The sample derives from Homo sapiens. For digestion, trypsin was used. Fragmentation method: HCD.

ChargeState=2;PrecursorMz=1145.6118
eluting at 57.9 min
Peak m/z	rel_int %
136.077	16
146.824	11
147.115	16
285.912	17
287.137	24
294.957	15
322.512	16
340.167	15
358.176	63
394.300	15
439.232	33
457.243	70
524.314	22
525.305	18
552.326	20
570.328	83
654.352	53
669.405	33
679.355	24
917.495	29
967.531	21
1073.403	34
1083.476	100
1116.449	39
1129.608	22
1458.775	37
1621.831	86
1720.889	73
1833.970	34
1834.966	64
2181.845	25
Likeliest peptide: GSAAAVIVYDITKQDSFYTLK (confidence 0.90)
Calculated monoisotopic mass: 2289.1893 Da
Mass error: +8.6 ppm
Intensity explained: 70%
Source protein: Ras-related protein Rab-31 (RAB31, Q13636)
Residues: 78-98
Residues the ladder does not order: G1-A4, D10-T12, K13-F17, Y18-L20
Peak annotations:
m/z 1621.831: y13
m/z 570.328: b7
m/z 1720.889: y14
m/z 457.243: b6
m/z 1834.966: y15 M+1
m/z 358.176: b5
m/z 654.352: y5-NH3
m/z 1458.775: y12
m/z 1833.970: y15
m/z 439.232: b6-H2O
m/z 669.405: b8
m/z 917.495: y15++
m/z 287.137: b4
m/z 1129.608: y9
m/z 524.314: y4
m/z 552.326: b7-H2O
m/z 147.115: y1
m/z 136.077: Imm-Y
m/z 340.167: b5-H2O